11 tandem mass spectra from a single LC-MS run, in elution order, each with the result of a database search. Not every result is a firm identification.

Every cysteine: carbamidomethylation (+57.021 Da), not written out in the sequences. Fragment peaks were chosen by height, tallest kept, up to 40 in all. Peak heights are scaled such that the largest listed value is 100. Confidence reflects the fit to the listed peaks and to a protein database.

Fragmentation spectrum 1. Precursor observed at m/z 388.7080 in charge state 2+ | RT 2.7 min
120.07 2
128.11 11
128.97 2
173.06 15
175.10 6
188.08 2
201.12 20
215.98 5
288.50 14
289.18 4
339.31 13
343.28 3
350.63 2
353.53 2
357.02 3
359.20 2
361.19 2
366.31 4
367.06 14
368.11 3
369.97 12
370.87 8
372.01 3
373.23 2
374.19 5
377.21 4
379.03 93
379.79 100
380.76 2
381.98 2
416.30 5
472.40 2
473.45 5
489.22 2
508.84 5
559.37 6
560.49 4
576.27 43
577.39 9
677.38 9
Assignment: LSCAGLR
ID confidence: low, 45%
Annotated peaks: 379.79 -> p-H2O++, 576.27 -> y5, 201.12 -> b2, 173.06 -> a2, 288.50 -> y5++, 577.39 -> y5 13C, 175.10 -> y1, 416.30 -> y4, 343.28 -> b3-H2O, 361.19 -> b3, 489.22 -> b5

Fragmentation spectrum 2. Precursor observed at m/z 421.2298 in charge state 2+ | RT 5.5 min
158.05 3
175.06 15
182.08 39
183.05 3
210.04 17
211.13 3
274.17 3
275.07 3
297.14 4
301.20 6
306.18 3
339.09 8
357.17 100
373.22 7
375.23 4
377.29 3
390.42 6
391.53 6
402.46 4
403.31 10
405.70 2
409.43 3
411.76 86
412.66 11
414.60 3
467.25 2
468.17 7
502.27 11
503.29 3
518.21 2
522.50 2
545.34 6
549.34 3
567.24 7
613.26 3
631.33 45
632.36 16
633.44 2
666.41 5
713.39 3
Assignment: GAPAGIAER
ID confidence: very low, 30%
Annotated peaks: 357.17 -> y7++ or y3-H2O, 411.76 -> p-H2O++, 175.06 -> y1, 545.34 -> y5, 297.14 -> b4, 375.23 -> y3, 713.39 -> y7, 158.05 -> y1-NH3, 467.25 -> b6

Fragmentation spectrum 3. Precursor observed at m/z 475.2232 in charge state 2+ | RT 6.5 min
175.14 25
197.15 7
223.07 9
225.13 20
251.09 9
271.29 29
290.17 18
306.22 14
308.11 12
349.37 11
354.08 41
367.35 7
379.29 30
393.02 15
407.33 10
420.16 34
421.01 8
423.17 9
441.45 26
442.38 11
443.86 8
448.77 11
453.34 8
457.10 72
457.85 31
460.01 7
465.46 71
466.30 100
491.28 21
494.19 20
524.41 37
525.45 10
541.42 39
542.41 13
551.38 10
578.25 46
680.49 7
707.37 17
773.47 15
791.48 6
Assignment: ELESANMR
ID confidence: high, 98%
Bond coverage: 6 of 7 | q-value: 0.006 | Order not fixed by the main ion series: E1-L2
Annotated peaks: 466.30 -> p-H2O++, 578.25 -> y5, 354.08 -> y6++ or b3-H2O, 420.16 -> y3, 175.14 -> y1, 491.28 -> y4, 225.13 -> b2-H2O, 707.37 -> y6, 306.22 -> y2, 421.01 -> y3 13C

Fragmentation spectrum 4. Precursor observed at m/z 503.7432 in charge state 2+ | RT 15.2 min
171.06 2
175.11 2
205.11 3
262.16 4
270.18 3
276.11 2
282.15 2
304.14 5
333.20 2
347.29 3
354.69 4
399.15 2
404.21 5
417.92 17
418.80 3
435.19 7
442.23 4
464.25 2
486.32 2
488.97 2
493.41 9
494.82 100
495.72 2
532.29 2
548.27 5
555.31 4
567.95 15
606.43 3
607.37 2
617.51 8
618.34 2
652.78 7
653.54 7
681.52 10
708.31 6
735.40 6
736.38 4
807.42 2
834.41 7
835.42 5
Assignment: QAVCLMER
ID confidence: high, 98%
Bond coverage: 6 of 7 | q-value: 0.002 | Order not fixed by the main ion series: Q1-A2
Annotated peaks: 494.82 -> p-H2O++, 435.19 -> y3, 708.31 -> y5, 548.27 -> y4, 404.21 -> y6++, 304.14 -> y2, 354.69 -> y5++, 442.23 -> b4-NH3, 555.31 -> b5-NH3, 175.11 -> y1, 807.42 -> y6, 282.15 -> b3-NH3

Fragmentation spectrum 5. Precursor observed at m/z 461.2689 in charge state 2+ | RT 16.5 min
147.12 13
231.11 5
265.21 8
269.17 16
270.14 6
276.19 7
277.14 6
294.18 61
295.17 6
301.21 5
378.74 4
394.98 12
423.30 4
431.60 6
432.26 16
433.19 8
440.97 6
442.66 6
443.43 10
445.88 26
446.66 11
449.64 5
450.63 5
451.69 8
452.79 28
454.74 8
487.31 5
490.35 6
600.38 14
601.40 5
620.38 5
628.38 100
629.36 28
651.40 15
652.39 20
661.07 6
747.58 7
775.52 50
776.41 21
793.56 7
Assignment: RAGFPVFK
ID confidence: medium, 70%
Annotated peaks: 628.38 -> b6, 294.18 -> y2, 775.52 -> b7, 629.36 -> b6 13C, 776.41 -> b7 13C, 432.26 -> b4, 600.38 -> a6, 147.12 -> y1, 276.19 -> y2-H2O, 490.35 -> y4, 620.38 -> y5-NH3

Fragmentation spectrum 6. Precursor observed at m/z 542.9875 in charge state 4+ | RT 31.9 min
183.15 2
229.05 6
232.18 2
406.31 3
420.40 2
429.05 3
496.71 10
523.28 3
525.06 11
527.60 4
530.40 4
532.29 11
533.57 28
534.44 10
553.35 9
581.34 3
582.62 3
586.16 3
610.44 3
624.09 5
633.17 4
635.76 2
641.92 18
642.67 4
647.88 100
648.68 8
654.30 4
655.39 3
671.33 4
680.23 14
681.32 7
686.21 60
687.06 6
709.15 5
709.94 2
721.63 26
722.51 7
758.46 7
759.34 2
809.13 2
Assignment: unknown

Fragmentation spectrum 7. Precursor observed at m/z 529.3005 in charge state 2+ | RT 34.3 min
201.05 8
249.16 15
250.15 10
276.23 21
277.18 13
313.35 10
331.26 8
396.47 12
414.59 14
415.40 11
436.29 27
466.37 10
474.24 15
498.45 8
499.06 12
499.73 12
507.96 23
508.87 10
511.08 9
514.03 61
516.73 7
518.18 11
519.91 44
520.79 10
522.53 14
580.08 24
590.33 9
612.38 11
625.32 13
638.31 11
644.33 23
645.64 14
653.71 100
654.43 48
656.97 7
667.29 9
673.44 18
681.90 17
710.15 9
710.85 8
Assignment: MGRTNIPLR
ID confidence: low, 45%
Annotated peaks: 519.91 -> p-H2O++, 673.44 -> b6, 612.38 -> y5, 498.45 -> y4

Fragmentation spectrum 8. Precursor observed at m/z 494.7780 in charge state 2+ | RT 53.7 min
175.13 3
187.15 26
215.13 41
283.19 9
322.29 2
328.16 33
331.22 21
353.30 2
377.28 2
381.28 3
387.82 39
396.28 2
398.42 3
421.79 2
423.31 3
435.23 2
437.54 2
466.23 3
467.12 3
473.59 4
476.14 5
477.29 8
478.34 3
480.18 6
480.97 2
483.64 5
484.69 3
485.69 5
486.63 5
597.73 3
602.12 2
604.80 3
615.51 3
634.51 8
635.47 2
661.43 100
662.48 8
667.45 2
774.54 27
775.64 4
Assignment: DVLPELFR
ID confidence: fairly high, 90%
Bond coverage: 5 of 7 | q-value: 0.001 | Order not fixed by the main ion series: D1-V2, P4-E5
Annotated peaks: 661.43 -> y5, 215.13 -> b2, 387.82 -> y6++, 328.16 -> b3, 774.54 -> y6, 187.15 -> a2, 331.22 -> y5++, 662.48 -> y5 13C, 775.64 -> y6 13C, 175.13 -> y1, 667.45 -> b6, 435.23 -> y3, 322.29 -> y2

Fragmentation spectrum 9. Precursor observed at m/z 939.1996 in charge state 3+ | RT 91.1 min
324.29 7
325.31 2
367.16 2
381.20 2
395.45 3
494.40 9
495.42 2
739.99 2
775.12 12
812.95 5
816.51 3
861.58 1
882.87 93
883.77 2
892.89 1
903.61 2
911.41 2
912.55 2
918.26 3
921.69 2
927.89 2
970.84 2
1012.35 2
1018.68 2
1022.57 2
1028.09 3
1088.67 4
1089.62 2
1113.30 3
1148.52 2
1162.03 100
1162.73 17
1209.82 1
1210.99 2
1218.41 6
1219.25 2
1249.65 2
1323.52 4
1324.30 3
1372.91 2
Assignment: AVPLLPGLDAATLIHFTDLLMRPGQR
ID confidence: fairly high, 85%
Bond coverage: 4 of 25 | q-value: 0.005 | Order not fixed by the main ion series: A1-V2, P3-L4, G7-R26
Annotated peaks: 1162.03 -> y21++, 882.87 -> y24+++, 775.12 -> y21+++, 494.40 -> b5, 1218.41 -> y22++, 1323.52 -> y24++, 1113.30 -> y20++, 381.20 -> b4, 495.42 -> b5 13C

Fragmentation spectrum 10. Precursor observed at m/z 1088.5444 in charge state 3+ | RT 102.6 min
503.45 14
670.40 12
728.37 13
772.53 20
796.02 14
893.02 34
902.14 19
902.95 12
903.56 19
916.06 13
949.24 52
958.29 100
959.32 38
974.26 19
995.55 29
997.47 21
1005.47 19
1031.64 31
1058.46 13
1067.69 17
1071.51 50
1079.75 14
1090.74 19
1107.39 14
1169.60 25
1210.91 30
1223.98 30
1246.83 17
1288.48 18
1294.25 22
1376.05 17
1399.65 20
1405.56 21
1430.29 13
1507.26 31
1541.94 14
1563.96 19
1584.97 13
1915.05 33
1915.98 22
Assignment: unassigned

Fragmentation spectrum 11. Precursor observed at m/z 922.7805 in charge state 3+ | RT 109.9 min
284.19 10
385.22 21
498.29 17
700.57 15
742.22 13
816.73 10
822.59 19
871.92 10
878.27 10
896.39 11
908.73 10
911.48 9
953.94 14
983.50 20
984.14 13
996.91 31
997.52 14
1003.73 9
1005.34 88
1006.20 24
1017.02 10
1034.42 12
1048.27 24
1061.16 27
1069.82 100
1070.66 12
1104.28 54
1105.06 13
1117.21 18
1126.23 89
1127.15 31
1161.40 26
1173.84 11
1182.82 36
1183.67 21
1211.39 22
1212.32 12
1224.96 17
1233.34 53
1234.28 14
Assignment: unknown

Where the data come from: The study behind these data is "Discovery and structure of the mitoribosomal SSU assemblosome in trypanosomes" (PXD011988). Organism of origin: Trypanosoma brucei brucei TREU927. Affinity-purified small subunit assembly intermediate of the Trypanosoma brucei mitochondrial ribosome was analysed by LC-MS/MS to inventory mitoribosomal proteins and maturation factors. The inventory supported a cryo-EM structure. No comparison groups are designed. Conditions of this sample: strain: TREU927; material: affinity-purified mitoribosomal small subunit assembly intermediate. Enzyme: trypsin. Mass spectrometer: LTQ Orbitrap Elite. Fragments were measured at unit resolution, so match them within 0.5 m/z.